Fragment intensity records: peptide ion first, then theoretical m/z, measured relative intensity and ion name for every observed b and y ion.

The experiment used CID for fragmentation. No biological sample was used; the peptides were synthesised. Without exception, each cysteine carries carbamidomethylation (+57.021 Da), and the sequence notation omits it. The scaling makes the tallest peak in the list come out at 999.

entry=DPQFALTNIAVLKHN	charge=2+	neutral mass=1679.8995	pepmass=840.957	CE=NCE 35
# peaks
(270.120 50) y2+,
(341.146 20) b3+,
(398.215 50) y3+,
(488.214 30) b4+,
(511.299 70) y4+,
(559.251 70) b5+,
(610.367 50) y5+,
(670.888 30) y12++,
(672.335 80) b6+,
(681.404 60) y6+,
(734.917 60) y13++,
(773.383 40) b7+,
(774.930 140) b14++,
(783.444 999) y14++,
(794.488 30) y7+,
(887.426 20) b8+,
(908.531 50) y8+,
(1000.510 50) b9+,
(1009.579 90) y9+,
(1071.547 50) b10+,
(1122.663 80) y10+,
(1170.615 70) b11+,
(1193.700 80) y11+,
(1283.699 40) b12+,
(1340.769 60) y12+

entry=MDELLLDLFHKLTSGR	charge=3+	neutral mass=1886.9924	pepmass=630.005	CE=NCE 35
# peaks
(247.075 110) b2+,
(319.172 20) y3+,
(331.203 30) y6++,
(376.117 140) b3+,
(399.733 40) y7++,
(420.220 100) y4+,
(473.267 60) y8++,
(489.201 110) b4+,
(529.809 220) y9++,
(533.304 110) y5+,
(587.322 410) y10++,
(602.285 200) b5+,
(614.308 50) b10++,
(643.864 769) y11++,
(661.399 50) y6+,
(678.355 30) b11++,
(700.406 999) y12++,
(715.370 40) b6+,
(734.897 90) b12++,
(756.948 470) y13++,
(785.421 30) b13++,
(798.458 30) y7+,
(821.470 689) y14++,
(830.396 40) b7+,
(878.983 629) y15++,
(943.480 20) b8+,
(945.526 20) y8+,
(1090.549 10) b9+,
(1227.608 10) b10+

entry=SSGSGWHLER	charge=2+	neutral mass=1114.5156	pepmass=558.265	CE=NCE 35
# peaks
(175.071 169) b2+,
(304.162 230) y2+,
(319.125 31) b4+,
(370.696 61) y5++,
(376.146 15) b5+,
(399.206 92) y6++,
(417.246 400) y3+,
(442.722 369) y7++,
(471.233 999) y8++,
(514.749 261) y9++,
(554.305 369) y4+,
(699.284 261) b7+,
(740.384 277) y5+,
(797.405 384) y6+,
(812.369 215) b8+,
(884.437 92) y7+,
(941.459 430) y8+

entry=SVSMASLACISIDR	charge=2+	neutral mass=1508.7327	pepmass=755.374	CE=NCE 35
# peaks
(274.140 30) b3+,
(290.146 120) y2+,
(403.230 280) y3+,
(405.180 10) b4+,
(476.217 90) b5+,
(490.262 639) y4+,
(553.287 20) y10++,
(563.249 30) b6+,
(603.346 170) y5+,
(618.807 30) y11++,
(662.323 220) y12++,
(676.333 90) b7+,
(711.858 120) y13++,
(747.371 40) b8+,
(763.377 559) y6+,
(834.414 999) y7+,
(907.401 60) b9+,
(947.498 260) y8+,
(1020.485 170) b10+,
(1034.530 500) y9+,
(1105.567 180) y10+,
(1107.517 170) b11+,
(1220.601 50) b12+,
(1236.608 30) y11+,
(1323.640 60) y12+,
(1335.628 30) b13+